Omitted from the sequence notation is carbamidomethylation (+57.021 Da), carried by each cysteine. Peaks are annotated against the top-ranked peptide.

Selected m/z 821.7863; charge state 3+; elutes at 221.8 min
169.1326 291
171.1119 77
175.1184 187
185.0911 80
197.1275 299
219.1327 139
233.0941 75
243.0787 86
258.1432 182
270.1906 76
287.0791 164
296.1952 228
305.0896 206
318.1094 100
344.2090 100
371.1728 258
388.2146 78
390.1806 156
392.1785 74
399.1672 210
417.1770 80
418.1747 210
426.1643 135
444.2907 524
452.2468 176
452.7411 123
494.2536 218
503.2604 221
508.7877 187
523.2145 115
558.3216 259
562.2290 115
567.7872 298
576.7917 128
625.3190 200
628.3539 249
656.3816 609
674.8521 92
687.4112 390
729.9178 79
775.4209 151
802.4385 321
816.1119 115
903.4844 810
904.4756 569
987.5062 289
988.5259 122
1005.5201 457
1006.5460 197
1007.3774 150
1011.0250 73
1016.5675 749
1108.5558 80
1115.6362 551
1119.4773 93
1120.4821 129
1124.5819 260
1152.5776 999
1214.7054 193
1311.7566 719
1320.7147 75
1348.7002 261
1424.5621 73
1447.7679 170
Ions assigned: PV-CO internal at 169.1326 | GI internal at 171.1119 | y1+ at 175.1184 | PV internal at 197.1275 | b2+ at 270.1906 | PVV internal at 296.1952 | y6++ at 344.2090 | b6++ at 388.2146 | y4+ at 444.2907 | y8++ at 452.2468 | b8-H2O++ at 494.2536 | b8++ at 503.2604 | y9++ at 508.7877 | y10++ at 558.3216 | b9-H2O++ at 567.7872 | b9++ at 576.7917 | b10++ at 625.3190 | b5+ at 628.3539 | y12++ at 656.3816 | b11++ at 674.8521 | y6+ at 687.4112 | y13++ at 729.9178 | b6+ at 775.4209 | y7+ at 802.4385 | prec-NH3+++ at 816.1119 | y8+ at 903.4844 | b8-H2O+ at 987.5062 | y9+ at 1016.5675 | y10+ at 1115.6362 | a9+ at 1124.5819 | b9+ at 1152.5776 | y11+ at 1214.7054 | y12+ at 1311.7566 | b11+ at 1348.7002 | b12+ at 1447.7679
Proposed peptide: RLPNFFETFPVVLTDKDGIVR [0.99]
Modified residues: none; Calculated mass: 2462.3322 Da; Share of listed intensity explained: 70%; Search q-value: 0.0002

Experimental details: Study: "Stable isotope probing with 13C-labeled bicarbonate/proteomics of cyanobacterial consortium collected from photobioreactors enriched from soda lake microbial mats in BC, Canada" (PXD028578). The sample under study is from Phormidium sp. OSCR. Sample conditions: material: cell pellet; treatment: 13C-bicarbonate (2% 13C); setting: stirred photobioreactor, 16:8 h light:dark. Protease used: trypsin. Spectra were acquired by HCD fragmentation; the instrument was Q Exactive.